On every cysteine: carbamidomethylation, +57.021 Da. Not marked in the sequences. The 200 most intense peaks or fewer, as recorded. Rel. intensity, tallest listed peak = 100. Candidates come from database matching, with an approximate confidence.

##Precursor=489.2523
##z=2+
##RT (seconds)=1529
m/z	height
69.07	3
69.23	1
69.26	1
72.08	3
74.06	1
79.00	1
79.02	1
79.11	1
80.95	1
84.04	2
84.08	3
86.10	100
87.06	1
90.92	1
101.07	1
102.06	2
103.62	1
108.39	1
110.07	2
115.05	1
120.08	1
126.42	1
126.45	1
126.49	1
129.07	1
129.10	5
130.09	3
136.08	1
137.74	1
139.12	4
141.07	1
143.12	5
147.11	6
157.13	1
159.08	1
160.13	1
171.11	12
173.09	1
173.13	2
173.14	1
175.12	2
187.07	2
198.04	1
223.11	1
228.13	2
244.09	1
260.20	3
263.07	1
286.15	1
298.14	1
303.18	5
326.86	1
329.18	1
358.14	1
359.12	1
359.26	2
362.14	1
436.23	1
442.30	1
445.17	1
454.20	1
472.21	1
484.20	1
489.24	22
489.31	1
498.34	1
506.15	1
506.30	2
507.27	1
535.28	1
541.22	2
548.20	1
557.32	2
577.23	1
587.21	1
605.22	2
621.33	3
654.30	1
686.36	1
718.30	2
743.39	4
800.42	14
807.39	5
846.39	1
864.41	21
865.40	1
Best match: IGGEDM[Oxidation]VIK
Confidence in the match: 99%
Could also be: none
PTMs: oxidation on M6; Molecular formula: C41H72N10O15S; Calculated monoisotopic mass: 976.4899 Da; Error: +0.1 ppm; Share of listed intensity explained: 74%; Backbone bonds with an ion: 8 of 8; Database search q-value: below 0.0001; From protein: Succinate--CoA ligase [ADP-forming] subunit beta, mitochondrial (SMACR_00014, A0A8S8ZFW9); Position in protein: 74-82; Organism: Sordaria macrospora
Interpreted peaks:
72.08: immonium V
84.04: immonium E-H2O
84.08: immonium K-NH3
86.10: immonium L/I
87.06: internal GG-CO
102.06: immonium E
115.05: internal GG
129.10: y1-H2O
130.09: y1-NH3
143.12: a2
147.11: y1
159.08: internal GE-CO
171.11: b2
187.07: internal GE
228.13: b3
244.09: internal GGE
260.20: y2
263.07: internal DM[Oxidation]
359.12: internal GGED
359.26: y3
362.14: internal DM[Oxidation]V
442.30: y4-CH4SO
472.21: b5
506.30: y4
621.33: y5
718.30: b7
743.39: y7-CH4SO
800.42: y8-CH4SO
807.39: y7
864.41: y8

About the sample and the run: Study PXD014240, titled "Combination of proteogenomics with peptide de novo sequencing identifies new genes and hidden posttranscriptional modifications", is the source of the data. This sample is of Sordaria macrospora origin. Sample details: strain: R19027 (wild type); genotype: wild type; genome: PRJNA391581; material: mycelium; time: 7 days; medium: BMM liquid medium; method: trypsin digestion, pH 8. Proteins were proteolysed with trypsin.